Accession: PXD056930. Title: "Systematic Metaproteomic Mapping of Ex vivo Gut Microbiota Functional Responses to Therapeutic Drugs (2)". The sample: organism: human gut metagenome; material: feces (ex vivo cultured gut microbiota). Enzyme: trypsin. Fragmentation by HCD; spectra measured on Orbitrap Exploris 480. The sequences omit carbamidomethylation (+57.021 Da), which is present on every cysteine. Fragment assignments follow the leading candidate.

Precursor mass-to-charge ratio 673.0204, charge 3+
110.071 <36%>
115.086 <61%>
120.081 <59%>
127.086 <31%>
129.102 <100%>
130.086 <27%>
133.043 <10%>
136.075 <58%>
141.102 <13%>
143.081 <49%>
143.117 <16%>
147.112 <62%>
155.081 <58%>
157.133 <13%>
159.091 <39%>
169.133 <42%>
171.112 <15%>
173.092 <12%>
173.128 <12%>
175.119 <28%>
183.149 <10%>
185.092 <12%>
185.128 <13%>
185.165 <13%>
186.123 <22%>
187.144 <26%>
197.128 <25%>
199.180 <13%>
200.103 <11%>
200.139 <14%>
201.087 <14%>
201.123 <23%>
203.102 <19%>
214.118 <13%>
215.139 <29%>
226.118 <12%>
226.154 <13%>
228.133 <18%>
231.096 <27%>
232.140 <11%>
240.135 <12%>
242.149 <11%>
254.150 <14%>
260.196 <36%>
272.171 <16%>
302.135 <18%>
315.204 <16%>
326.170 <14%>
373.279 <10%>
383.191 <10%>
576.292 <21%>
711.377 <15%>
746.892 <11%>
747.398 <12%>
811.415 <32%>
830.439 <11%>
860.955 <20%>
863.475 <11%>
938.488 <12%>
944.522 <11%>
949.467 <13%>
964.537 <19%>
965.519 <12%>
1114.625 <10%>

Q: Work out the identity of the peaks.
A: [(147.112, "y1 +K"), (260.196, "y2 +L"), (373.279, "y3 +I"), (187.144, "y3^2+"), (863.475, "y7"), (964.537, "y8 +T"), (711.377, "y12^2+"), (746.892, "y13^2+ +A"), (811.415, "y14^2+ +E"), (860.955, "y15^2+ +V"), (143.081, "b2 +AA"), (200.103, "b3 +G"), (129.102, "y1-H2O"), (130.086, "y1-NH3"), (115.086, "a2"), (226.118, "int. AGP"), (254.150, "int. GPV"), (326.170, "int. PVE"), (383.191, "int. GPVE"), (120.081, "F immonium"), (747.398, "y13^2+ isotope")]

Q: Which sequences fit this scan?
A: AAGPVEAAEEKTEFDVILK (0.99)

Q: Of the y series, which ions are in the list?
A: y1, y2, y3, y7, y8, y12, y13, y14 and y15.

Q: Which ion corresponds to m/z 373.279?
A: m/z 373.279 is labelled y3, which refers to the last 3 residues (ILK), charge 1+.